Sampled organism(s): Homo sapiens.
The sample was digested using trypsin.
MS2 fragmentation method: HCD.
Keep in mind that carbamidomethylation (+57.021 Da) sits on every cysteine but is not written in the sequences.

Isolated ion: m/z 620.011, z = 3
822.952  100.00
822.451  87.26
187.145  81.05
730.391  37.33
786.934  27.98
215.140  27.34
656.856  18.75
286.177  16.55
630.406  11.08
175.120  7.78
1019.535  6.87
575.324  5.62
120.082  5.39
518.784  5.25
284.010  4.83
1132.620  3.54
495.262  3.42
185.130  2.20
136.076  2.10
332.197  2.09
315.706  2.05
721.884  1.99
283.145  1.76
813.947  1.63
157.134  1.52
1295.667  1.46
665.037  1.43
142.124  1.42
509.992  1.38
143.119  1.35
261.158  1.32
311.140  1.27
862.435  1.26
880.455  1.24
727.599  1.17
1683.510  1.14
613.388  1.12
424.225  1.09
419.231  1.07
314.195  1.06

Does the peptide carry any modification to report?
Negative.

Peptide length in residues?
It contains 16 residues.

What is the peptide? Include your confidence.
TIALFYLGSFDSIVRR, confident, 99%

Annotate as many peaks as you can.
y1+: 175.120
y5+: 630.406
y5++: 315.706
y9++: 518.784
y10++: 575.324
y11++: 656.856
y12++: 730.391
y13++: 786.934
y14++: 822.451
b2+: 215.140
b3+: 286.177
y2-NH3+: 314.195
y9-NH3+: 1019.535
y10-NH3+: 1132.620
y11-NH3+: 1295.667
y12-NH3++: 721.884
a2+: 187.145
internal-IA-CO: 157.134
internal-IA: 185.130
internal-LF: 261.158
internal-FY-CO: 283.145
internal-FY: 311.140
internal-ALF: 332.197
internal-LFY: 424.225
internal-ALFY: 495.262
imm F: 120.082
imm Y: 136.076
y14++ isotope: 822.952

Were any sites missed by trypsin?
1 skipped, after R15.

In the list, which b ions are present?
b2 and b3.